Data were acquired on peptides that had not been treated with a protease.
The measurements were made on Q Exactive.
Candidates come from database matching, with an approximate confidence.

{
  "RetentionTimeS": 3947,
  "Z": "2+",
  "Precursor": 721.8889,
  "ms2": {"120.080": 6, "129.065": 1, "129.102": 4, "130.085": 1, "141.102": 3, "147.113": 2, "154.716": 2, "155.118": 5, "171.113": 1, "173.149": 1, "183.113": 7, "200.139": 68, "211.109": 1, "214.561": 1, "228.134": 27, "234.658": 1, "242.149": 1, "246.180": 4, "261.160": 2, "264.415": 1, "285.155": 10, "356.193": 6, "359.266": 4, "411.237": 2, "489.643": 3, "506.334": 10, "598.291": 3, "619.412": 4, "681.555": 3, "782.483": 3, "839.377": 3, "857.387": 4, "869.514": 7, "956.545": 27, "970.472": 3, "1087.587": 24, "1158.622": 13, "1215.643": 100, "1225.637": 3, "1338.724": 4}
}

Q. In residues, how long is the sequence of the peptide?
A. The peptide is 13 residues long.

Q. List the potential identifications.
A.
1. NIGAMSSYLFIVK [99%]

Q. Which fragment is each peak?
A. [(120.080, "Imm-F"), (129.065, "int GA"), (129.102, "y1-H2O"), (130.085, "y1-NH3"), (147.113, "y1"), (171.113, "int IG"), (200.139, "a2"), (211.109, "b2-NH3"), (228.134, "b2"), (242.149, "int IGA"), (246.180, "y2"), (261.160, "int LF"), (285.155, "b3"), (356.193, "b4"), (359.266, "y3"), (506.334, "y4"), (619.412, "y5"), (782.483, "y6"), (869.514, "y7"), (956.545, "y8"), (1087.587, "y9"), (1158.622, "y10"), (1215.643, "y11")]

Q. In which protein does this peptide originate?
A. Sodium-coupled neutral amino acid symporter 2 (SLC38A2, Q96QD8), residues 158 to 170.